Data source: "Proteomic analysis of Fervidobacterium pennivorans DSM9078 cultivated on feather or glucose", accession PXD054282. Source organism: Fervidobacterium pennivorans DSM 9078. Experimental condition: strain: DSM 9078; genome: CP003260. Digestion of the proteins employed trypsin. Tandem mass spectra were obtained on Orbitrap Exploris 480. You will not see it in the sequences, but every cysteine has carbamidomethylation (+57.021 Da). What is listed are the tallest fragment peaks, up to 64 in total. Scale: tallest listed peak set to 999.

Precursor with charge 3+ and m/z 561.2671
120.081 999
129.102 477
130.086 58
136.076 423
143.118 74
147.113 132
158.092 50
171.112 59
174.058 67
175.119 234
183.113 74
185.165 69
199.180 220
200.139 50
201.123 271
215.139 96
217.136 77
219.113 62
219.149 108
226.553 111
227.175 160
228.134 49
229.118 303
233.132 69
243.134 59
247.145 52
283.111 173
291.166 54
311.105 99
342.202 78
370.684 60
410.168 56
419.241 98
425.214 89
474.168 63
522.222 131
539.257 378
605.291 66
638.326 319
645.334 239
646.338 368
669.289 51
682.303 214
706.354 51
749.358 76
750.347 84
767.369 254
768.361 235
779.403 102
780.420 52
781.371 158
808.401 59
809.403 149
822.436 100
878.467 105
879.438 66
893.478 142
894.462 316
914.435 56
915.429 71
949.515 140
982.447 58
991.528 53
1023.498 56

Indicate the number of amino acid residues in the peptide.
13 residues.

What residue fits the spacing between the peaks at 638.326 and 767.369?
The observed gap, 129.043, agrees with the residue mass of glutamate (E), 129.043.

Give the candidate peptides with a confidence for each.
FVKDDYFEVNSYR - high

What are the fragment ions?
120.081,imm(F)
136.076,imm(Y)
158.092,y1-NH3
175.119,y1
219.149,a2
247.145,b2
425.214,y3
522.222,int(KDDY)
539.257,y4
605.291,b5
638.326,y5
749.358,y6-H2O
750.347,b6-H2O
767.369,y6
768.361,b6
914.435,y7
915.429,b7
Probable second peptide in the scan: VELVFEDGSK (2+), giving y1 147.113, b2 229.118, y3 291.166, b3 342.202, y6 682.303, y7 781.371, y8 894.462, y9 1023.498